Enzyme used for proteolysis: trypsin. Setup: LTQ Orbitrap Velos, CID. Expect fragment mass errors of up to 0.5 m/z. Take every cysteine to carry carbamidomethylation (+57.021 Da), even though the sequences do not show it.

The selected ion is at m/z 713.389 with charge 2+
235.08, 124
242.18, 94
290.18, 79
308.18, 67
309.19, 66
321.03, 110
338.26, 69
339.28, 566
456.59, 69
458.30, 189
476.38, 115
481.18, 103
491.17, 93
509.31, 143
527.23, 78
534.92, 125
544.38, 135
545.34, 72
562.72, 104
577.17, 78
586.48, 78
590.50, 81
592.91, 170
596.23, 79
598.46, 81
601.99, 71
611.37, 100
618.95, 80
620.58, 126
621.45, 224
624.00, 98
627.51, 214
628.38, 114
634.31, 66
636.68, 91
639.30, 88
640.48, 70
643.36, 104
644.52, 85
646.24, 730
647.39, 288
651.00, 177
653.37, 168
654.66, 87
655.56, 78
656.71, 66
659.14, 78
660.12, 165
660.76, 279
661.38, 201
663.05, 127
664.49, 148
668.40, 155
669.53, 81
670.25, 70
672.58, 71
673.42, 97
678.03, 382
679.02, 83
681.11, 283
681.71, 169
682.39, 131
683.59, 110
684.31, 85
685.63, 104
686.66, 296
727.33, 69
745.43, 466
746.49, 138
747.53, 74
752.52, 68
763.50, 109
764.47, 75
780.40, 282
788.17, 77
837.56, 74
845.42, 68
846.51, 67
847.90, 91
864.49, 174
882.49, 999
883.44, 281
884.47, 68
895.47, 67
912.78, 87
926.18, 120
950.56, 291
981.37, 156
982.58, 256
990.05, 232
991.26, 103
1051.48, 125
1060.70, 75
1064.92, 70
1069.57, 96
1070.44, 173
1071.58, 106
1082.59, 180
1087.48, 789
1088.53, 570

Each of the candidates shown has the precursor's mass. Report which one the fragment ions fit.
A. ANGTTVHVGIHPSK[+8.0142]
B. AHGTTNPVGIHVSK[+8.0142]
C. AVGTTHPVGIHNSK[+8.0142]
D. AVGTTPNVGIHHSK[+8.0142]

Answer: A (ANGTTVHVGIHPSK[+8.0142]).

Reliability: near certain, 99%
What each peak is: 242.18 y2 | 339.28 y3 | 476.38 y4 | 527.23 b6-NH3 | 544.38 b6 | 646.24 y6 | 647.39 y6 13C | 678.03 y13++ | 727.33 y7-H2O | 745.43 y7 | 746.49 y7 13C | 780.40 b8 | 837.56 b9 | 882.49 y8 | 883.44 y8 13C | 950.56 b10 | 981.37 y9 | 1069.57 b11-H2O | 1070.44 b11-NH3 | 1071.58 b11-NH3 13C | 1082.59 y10 | 1087.48 b11 | 1088.53 b11 13C